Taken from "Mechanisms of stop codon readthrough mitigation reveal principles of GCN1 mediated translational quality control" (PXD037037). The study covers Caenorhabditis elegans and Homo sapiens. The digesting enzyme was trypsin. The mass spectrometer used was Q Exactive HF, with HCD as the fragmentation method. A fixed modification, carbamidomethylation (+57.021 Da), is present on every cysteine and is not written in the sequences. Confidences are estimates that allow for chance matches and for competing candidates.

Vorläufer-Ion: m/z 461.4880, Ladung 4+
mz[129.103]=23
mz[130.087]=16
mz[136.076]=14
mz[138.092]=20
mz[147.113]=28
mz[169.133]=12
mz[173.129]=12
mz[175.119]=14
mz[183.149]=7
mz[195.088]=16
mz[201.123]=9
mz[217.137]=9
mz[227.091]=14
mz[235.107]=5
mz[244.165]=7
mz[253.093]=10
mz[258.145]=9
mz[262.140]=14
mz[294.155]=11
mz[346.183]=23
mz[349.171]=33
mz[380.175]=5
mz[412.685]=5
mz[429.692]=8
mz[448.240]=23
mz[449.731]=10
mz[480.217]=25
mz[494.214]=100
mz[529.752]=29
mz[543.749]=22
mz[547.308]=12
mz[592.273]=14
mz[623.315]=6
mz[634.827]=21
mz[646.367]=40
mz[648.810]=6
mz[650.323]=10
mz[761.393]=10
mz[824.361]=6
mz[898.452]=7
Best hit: GHVIDQVAEVPLVVSDK with a calcium ion in place of two protons (+37.947 Da) (unlocalised) (90%)
Protein: Large ribosomal subunit protein uL4 (rpl-4, O02056)
Fragment annotation:
b9++: 494.214
y3: 349.171
y1: 147.113
y4: 448.240
y1-H2O: 129.103
b10++: 543.749
y1-NH3: 130.087
b2: 195.088
b11++: 592.273
y2: 262.140
y5: 547.308
b3: 294.155
b6: 650.323
b12++: 648.810